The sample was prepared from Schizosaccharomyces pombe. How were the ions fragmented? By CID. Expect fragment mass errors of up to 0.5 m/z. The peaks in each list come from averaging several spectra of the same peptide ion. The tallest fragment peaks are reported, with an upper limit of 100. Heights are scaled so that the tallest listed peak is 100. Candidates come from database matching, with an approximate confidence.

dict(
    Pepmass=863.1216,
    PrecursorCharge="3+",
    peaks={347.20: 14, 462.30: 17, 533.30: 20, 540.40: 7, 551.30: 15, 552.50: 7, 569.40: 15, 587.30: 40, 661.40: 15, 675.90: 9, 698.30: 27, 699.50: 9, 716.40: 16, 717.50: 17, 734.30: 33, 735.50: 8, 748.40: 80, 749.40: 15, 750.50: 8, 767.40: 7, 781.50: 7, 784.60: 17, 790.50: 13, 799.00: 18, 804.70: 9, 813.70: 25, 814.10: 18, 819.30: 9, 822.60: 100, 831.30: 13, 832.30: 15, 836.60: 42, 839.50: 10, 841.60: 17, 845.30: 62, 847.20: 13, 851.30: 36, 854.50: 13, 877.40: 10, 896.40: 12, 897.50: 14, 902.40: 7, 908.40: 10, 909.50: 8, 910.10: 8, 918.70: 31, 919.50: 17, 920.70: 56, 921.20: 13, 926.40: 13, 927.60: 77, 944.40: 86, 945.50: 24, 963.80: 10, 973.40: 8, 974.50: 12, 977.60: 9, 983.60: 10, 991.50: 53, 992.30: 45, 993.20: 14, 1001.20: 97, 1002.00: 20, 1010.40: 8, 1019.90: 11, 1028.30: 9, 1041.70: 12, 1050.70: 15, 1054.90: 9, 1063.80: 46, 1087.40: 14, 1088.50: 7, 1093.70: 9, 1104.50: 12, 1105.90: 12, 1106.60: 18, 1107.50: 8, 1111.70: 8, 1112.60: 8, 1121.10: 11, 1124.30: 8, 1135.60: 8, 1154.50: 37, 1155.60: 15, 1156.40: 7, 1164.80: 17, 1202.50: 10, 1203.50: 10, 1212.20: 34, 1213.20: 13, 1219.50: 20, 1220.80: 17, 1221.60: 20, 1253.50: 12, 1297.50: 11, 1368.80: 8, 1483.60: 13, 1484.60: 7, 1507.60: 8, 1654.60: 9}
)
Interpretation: LSTGEVFPIPITLDLNESQADSLK [0.99]
Mods: none; Bonds covered: 17 of 23; Organism: Schizosaccharomyces pombe; Residues whose order the peaks leave open: L1-E5, P10-I11, T12-L13
Labelled peaks:
347.20  y3
462.30  y4
533.30  y5
587.30  b6
661.40  y6
675.90  b13-18^2+
716.40  b7-18
717.50  y13^2+
734.30  b7
748.40  y7
749.40  y7 isotope
799.00  b15^2+
822.60  y15^2+
831.30  b8
877.40  y8
920.70  b17^2+
926.40  b9-18
927.60  y17^2+
944.40  b9
945.50  b9 isotope
973.40  y9-18
991.50  y9
1001.20  y18^2+
1028.30  b19^2+
1041.70  y19-18^2+ or b10
1050.70  y19^2+
1063.80  b20^2+
1104.50  y10
1121.10  b21^2+
1154.50  b11
1155.60  b11 isotope
1164.80  b22^2+
1202.50  y11-17
1212.20  b23-18^2+
1219.50  y11
1221.60  b23^2+
1368.80  b13